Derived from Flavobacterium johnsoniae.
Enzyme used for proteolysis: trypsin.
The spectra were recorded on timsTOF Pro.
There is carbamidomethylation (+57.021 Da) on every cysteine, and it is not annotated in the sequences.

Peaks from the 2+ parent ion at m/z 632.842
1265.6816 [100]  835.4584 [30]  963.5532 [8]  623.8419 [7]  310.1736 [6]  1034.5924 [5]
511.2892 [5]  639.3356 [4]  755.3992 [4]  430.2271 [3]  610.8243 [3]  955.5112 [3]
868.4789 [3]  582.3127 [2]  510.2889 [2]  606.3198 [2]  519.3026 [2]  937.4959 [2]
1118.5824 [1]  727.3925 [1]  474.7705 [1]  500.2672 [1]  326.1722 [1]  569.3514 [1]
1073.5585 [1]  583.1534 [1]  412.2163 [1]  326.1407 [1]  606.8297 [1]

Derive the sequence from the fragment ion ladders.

For the precursor at m/z 632.842 in charge state 2+, the neutral mass is 1263.669 Da.

y series, C-terminal end first, starting from the mass of water plus a proton (19.018):
y2 310.1736: +291.1558 = perhaps K + Y (order unknown)
y4 510.2889: +200.1153 = perhaps L/I + S, or T + V (order unknown)
y5 639.3356: +129.0467 = E
y7 835.4584: +196.1228 = perhaps P + V (order unknown)
y8 963.5532: +128.0948 = K
y9 1034.5924: +71.0392 = A
The gap from the last y ion to the whole peptide (MH+) is 230.08, which corresponds to perhaps E + T (order unknown)

We read the b series from the N-terminus, starting from a proton (1.007):
b? 430.2271: +429.2198 = an unread stretch
b? 755.3992: +325.1721 = an unread stretch
b? 868.4789: +113.0797 = L/I
b? 955.5112: +87.0323 = S
b? 1118.5824: +163.0712 = Y
Final b -> MH+ less water: 128.08 = K

That gives [230.08]AK[196.1228]ELSYK; these steps do not settle the rest. I and L are not distinguished.

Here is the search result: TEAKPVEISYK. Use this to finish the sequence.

Gap 230.08 -> TE (230.090)
Gap 196.1228 -> PV (196.121)
Peptide mass: 1263.671 Da (calculated).

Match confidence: 0.99
Ion assignments:
835.4584 → y7
963.5532 → y8
623.8419 → parent-H2O^2
310.1736 → y2
1034.5924 → y9
639.3356 → y5
755.3992 → b7
430.2271 → b4
955.5112 → b9
868.4789 → b8
582.3127 → y10^2
510.2889 → y4
937.4959 → b9-H2O
1118.5824 → b10
326.1722 → PVE internal
412.2163 → b4-H2O